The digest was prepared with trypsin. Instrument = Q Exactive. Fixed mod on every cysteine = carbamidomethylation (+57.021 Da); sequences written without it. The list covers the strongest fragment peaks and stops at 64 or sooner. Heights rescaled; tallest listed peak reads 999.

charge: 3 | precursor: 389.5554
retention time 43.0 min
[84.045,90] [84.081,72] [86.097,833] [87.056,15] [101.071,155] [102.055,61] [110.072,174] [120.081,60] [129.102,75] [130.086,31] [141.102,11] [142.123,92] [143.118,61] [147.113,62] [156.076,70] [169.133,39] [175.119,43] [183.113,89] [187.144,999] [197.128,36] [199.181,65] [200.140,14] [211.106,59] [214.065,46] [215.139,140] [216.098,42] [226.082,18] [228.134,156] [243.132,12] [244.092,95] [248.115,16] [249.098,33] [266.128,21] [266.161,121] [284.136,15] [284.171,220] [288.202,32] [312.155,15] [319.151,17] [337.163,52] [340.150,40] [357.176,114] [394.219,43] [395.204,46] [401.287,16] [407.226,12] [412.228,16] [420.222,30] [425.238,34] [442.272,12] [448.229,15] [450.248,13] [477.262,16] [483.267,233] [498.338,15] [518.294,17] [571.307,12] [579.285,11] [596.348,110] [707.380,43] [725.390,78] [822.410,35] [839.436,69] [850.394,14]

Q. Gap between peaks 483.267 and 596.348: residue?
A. Between the peaks lies a gap of 113.081, matching leucine or isoleucine (L/I), for which the residue mass is 113.084.

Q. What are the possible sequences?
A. TILNEIAQHK
Probability: 0.99
Lower-ranked matches: none found

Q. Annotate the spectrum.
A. {"imm(E-H2O)": 84.05, "imm(K-NH3)": 84.08, "imm(L/I)": 86.10, "imm(N)": 87.06, "imm(Q)": 101.07, "imm(E)": 102.06, "imm(H)": 110.07, "y1-H2O": 129.10, "y1-NH3": 130.09, "y1": 147.11, "a2": 187.14, "b2-H2O": 197.13, "int LN-CO": 200.14, "b2": 215.14, "int NE-CO": 216.10, "int NE-H2O": 226.08, "int LN": 228.13, "int EI": 243.13, "int NE": 244.09, "y2-H2O": 266.16, "y2": 284.17, "int AQH": 337.16, "int LNE": 357.18, "y3-H2O": 394.22, "y3-NH3": 395.20, "y3": 412.23, "y7(2+)": 420.22, "b4-NH3": 425.24, "int IAQH": 450.25, "y4": 483.27, "b5": 571.31, "y5": 596.35, "y6-H2O": 707.38, "y6": 725.39, "y7-NH3": 822.41, "y7": 839.44}

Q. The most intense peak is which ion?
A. The ion a2 gives the peak at m/z 187.144; it corresponds to the first 2 residues (TI), charge 1+, minus CO.

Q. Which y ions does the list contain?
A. y1, y2, y3, y4, y5, y6 and y7.

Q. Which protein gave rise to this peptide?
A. Septin-7 (DPMN_193082, A0A9D3Y618), residues 272 to 281.

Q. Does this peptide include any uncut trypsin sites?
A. None.